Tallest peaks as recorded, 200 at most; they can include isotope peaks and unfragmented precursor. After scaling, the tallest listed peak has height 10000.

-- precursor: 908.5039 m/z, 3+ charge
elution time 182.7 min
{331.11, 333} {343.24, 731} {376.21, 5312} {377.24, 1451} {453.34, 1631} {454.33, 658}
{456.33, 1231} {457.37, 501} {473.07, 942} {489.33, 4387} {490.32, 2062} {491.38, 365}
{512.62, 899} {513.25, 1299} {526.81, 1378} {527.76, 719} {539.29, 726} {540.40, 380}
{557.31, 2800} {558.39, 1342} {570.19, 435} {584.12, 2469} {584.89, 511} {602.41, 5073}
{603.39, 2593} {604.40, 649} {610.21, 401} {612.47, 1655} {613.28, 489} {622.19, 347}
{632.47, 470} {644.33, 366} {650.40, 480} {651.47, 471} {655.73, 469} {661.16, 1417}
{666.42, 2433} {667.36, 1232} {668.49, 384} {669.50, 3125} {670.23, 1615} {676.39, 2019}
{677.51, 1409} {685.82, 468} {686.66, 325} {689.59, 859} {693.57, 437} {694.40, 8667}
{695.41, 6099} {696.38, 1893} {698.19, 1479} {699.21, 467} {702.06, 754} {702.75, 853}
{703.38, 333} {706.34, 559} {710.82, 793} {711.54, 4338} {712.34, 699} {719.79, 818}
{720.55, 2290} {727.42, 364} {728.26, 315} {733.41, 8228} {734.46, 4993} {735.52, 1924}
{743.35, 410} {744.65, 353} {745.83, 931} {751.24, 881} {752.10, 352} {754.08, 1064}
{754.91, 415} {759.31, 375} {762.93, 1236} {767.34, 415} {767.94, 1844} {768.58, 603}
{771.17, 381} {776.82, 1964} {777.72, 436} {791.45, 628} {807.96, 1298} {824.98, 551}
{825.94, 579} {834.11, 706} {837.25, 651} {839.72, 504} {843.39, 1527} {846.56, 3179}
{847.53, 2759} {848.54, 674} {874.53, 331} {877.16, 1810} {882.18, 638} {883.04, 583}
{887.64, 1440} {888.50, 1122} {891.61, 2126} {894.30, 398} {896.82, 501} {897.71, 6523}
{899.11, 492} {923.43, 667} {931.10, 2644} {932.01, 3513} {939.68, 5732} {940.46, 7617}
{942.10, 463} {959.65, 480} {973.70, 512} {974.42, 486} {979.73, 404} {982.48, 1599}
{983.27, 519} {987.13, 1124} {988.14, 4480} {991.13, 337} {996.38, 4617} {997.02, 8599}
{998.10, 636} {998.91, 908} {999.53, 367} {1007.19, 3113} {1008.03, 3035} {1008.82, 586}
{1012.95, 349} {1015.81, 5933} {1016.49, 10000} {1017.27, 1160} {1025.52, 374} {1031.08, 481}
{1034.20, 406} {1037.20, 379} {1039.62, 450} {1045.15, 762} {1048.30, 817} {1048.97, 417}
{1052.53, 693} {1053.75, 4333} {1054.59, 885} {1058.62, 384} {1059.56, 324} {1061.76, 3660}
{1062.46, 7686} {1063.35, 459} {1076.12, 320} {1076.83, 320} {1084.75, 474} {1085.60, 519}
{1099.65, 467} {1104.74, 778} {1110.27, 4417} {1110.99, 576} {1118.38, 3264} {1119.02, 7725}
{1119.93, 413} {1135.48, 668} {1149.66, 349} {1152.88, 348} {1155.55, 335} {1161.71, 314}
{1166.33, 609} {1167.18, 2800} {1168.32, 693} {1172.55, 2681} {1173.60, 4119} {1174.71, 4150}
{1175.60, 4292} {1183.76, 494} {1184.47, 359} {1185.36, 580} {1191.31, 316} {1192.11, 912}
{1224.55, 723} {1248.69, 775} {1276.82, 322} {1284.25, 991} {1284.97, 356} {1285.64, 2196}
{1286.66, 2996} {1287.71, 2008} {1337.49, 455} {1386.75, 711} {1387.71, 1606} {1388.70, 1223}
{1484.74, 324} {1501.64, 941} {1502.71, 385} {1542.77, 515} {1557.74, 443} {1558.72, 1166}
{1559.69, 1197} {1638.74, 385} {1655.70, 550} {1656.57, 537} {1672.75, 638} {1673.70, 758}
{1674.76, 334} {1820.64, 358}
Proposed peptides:
1. [TMT6plex]-IITHPNFNGNTLDND[Dehydrated]IMLIK[TMT6plex], 65%
2. [TMT6plex]-IITHPNFNGNTLD[Dehydrated]NDIMLIK[TMT6plex], 25%
Protein match: Trypsin (P00761)
Location: 78-97
Observed mass: 2722.490 Da
Annotation for the first candidate: 343.24 b1, 376.21 y1, 377.24 y1 isotope, 453.34 b6++, 456.33 b2, 457.37 b2 isotope, 489.33 y2, 526.81 b7++, 539.29 b3-H2O, 557.31 b3, 558.39 b3 isotope, 602.41 y3, 603.39 y3 isotope, 612.47 b9++, 666.42 a4, 669.50 b10++, 676.39 b4-H2O, 694.40 b4, 719.79 b11++, 733.41 y4, 734.46 y4 isotope, 776.82 b12++, 791.45 b5, 846.56 y5, 939.68 b15++, 987.13 b16-H2O++, 996.38 b16++, 1015.81 y16++, 1039.62 y7-H2O, 1052.53 b7, 1061.76 b17++, 1118.38 b18++, 1155.55 y8-NH3, 1172.55 y8, 1174.71 b19++, 1285.64 y9, 1386.75 y10, 1557.74 y12

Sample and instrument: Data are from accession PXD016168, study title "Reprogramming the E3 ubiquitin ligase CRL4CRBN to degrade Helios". Sample species: Homo sapiens. Conditions of this sample: run type: fraction series; strain: Jurkat; material: cells; health: T-cell acute lymphoblastic leukemia cell line; time: 4 hours; tmt channels: vehicle (DMSO) x3, ALV1 1 µM, ALV2 1 µM; fraction: 4. Enzyme: trypsin. Setup: Orbitrap Fusion Lumos, CID. Fragments were measured at unit resolution, so match them within 0.5 m/z.